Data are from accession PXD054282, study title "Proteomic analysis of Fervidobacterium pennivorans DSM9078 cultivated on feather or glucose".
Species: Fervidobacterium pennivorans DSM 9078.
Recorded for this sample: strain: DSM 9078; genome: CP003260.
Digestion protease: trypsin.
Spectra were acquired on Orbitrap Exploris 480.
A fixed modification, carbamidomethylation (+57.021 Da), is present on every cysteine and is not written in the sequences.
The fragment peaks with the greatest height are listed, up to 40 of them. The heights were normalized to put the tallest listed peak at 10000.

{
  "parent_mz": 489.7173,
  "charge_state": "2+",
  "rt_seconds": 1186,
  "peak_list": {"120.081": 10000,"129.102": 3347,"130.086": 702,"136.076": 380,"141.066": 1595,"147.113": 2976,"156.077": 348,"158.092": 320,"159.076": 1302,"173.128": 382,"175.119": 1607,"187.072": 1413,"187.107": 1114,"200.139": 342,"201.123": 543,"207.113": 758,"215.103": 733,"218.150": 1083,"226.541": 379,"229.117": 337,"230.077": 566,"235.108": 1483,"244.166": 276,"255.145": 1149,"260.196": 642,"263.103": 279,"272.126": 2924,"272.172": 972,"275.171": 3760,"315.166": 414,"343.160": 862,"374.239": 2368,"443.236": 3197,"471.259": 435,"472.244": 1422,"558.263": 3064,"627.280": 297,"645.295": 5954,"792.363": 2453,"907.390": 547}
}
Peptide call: ADFSDGNPR, probability 99%
Modified residues: none
Precursor mass error: -0.2 ppm
Backbone bonds with an ion: 7 of 8
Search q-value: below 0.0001
Species: Fervidobacterium pennivorans
Observed mass: 977.420 Da
Cleavage: one end was not made by the enzyme
Stretches of unproven order: G6-N7
Peak identities: immonium F 120.081 | y6 645.295 | y4 443.236 | y5 558.263 | y7 792.363 | y1 175.119 | internal FS 235.108 | b2 187.072 | a2 159.076 | y2-NH3 255.145 | y2 272.172 | internal FS-CO 207.113 | y8 907.390 | y1-NH3 158.092 | y6-H2O 627.280 | internal DF 263.103